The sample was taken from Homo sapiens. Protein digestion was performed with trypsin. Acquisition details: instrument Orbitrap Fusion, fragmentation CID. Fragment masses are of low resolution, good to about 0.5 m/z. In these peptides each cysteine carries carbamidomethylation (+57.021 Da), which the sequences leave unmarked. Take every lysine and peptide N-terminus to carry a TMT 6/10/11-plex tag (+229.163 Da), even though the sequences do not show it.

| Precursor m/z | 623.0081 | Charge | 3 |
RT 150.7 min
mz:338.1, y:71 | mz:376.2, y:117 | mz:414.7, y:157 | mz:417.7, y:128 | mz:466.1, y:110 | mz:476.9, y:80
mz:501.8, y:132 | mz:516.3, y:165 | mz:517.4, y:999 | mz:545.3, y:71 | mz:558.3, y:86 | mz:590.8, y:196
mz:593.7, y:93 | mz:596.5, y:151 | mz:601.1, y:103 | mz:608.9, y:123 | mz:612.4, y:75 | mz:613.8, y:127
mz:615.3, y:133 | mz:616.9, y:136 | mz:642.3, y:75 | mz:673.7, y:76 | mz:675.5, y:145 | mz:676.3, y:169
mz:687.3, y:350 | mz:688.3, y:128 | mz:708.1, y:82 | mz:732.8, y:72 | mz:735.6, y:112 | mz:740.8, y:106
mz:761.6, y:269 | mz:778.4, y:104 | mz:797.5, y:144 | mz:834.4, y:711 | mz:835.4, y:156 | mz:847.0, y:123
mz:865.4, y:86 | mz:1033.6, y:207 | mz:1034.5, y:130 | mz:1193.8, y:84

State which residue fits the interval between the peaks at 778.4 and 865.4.
The gap amounts to 87.0; the matching residue is serine (S) at residue mass 87.0.

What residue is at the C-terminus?
Arginine, symbol R.

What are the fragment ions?
  516.3 y4
  615.3 y5
  778.4 y6
  865.4 y7
  1033.6 y9
  517.4 y9²⁺
  590.8 y10²⁺
  687.3 b5
  834.4 b6
  417.7 b6²⁺
  466.1 b7²⁺
  501.8 b8²⁺
  545.3 b9²⁺
  740.8 b12²⁺
  797.5 b13²⁺
  847.0 b14²⁺
  676.3 b11²⁺ or y12²⁺
  616.9 prec-H2O³⁺
  688.3 b5 M+1
  835.4 b6 M+1
  1034.5 y9 M+1

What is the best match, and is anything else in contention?
- GETGLFPASYVEIVR (0.99)

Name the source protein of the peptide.
Sorting nexin-33 (SNX33, Q8WV41), residues 46 to 60.

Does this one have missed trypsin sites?
Missed sites: 0.